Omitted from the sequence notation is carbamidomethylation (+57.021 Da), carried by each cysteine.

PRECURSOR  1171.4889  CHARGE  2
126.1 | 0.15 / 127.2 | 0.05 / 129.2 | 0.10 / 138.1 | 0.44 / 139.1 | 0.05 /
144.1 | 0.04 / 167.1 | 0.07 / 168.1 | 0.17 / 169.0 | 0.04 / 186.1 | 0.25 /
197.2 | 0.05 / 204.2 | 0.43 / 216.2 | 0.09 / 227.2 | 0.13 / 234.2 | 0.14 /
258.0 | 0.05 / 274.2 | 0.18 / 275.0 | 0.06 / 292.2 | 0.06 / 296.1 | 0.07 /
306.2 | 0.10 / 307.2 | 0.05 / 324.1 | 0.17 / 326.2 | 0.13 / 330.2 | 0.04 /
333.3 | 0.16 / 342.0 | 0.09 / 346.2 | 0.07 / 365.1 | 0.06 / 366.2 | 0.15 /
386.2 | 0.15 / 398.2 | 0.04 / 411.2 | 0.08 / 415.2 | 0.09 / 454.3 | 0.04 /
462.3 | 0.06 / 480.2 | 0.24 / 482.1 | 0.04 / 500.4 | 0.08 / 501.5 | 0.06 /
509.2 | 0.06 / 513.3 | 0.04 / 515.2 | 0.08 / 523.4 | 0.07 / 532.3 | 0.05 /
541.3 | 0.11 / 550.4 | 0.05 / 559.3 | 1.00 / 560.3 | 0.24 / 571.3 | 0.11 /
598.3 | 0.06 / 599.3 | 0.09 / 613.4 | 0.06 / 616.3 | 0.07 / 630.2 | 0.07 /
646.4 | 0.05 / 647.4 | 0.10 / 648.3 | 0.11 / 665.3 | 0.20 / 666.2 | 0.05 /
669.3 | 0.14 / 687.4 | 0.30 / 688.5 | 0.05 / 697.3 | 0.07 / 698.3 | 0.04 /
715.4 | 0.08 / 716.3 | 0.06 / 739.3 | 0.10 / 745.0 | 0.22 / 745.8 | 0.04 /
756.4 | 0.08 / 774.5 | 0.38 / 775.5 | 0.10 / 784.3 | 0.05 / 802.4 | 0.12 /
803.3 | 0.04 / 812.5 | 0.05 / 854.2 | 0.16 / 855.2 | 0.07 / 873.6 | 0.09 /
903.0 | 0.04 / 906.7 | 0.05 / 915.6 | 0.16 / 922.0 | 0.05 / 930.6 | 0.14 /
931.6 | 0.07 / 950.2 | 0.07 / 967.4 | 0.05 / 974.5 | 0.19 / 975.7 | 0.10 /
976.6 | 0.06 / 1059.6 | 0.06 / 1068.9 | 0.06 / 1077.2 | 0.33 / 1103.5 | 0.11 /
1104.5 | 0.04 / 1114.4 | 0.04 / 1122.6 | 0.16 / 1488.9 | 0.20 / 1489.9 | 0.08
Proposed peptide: ANCS(ph)PEDPCQETVSKPEVSK (firm, 99%)
Elemental formula: C91H149N26O40PS2 | Calculated mass: 2340.9603 Da | Bonds covered: 15 of 19 | From protein: Proline-rich transmembrane protein 2 (PRRT2, Q7Z6L0) | Protein positions: 97-116 | Taxon: Homo sapiens | Residues whose order the peaks leave open: A1-N2, P5-E6, P8-C9, S19-K20
What each peak is:
y2 +SK	234.2
y3 +V	333.3
y4 +E	462.3
y5 +P	559.3
y6 +K	687.4
y7 +S	774.5
y8 +V	873.6
y9 +T	974.5
y10 +E	1103.5
y11++ +Q	616.3
y13 +PC	1488.9
y13++	745.0
y14++ +D	802.4
y16++ +PE	915.6
b2 +AN	186.1
b3 +C	346.2
b4 +S(ph)	513.3
b6 +PE	739.3
b7 +D	854.2
y1-H2O	129.2
y2-H2O	216.2
y5-H2O	541.3
b2-H2O	168.1
b4-H3PO4	415.2
b7-H3PO4	756.4
p-H3PO4++	1122.6
y5 iso1	560.3
y6 iso1	688.5
y7 iso1	775.5
b7 iso1	855.2
y10 iso1	1104.5
y13 iso1	1489.9

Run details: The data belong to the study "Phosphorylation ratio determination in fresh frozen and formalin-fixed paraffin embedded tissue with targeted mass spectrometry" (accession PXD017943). The origin of the sample is Homo sapiens. Sample conditions: material: fresh frozen brain tissue; clinical group: normal brain. Instrument for these spectra: Orbitrap Fusion Lumos. Fragment m/z values are accurate only to about 0.5.